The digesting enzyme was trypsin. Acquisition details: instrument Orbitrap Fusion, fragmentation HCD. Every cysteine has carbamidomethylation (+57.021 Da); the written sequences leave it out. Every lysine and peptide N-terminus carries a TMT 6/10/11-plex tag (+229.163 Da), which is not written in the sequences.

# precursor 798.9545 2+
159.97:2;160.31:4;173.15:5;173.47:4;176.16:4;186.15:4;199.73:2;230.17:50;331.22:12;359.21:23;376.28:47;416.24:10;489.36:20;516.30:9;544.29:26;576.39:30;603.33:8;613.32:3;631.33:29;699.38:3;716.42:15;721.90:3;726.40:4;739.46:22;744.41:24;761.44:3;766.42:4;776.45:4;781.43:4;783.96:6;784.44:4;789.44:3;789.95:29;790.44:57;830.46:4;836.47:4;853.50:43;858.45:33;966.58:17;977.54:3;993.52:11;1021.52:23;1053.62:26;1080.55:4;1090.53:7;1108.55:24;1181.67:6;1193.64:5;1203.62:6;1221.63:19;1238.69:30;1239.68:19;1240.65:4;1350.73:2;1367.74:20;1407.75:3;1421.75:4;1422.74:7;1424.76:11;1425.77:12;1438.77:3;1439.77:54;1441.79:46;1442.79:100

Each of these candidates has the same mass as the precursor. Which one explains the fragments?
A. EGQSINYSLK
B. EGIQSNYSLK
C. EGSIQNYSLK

Chosen: A (EGQSINYSLK).

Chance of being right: 99%
Assignments: 376.28: y1, 489.36: y2, 576.39: y3, 739.46: y4, 853.50: y5, 966.58: y6, 1053.62: y7, 1181.67: y8, 1238.69: y9, 359.21: b1, 416.24: b2, 544.29: b3, 631.33: b4, 744.41: b5, 858.45: b6, 1021.52: b7, 1108.55: b8, 1221.63: b9, 836.47: y5-17, 613.32: b4-18, 726.40: b5-18, 1090.53: b8-18, 1203.62: b9-18, 331.22: a1, 516.30: a3, 603.33: a4, 716.42: a5, 830.46: a6, 993.52: a7, 1080.55: a8, 1193.64: a9, 789.95: precursor-18^2, 790.44: precursor-17^2, 230.17: tag ion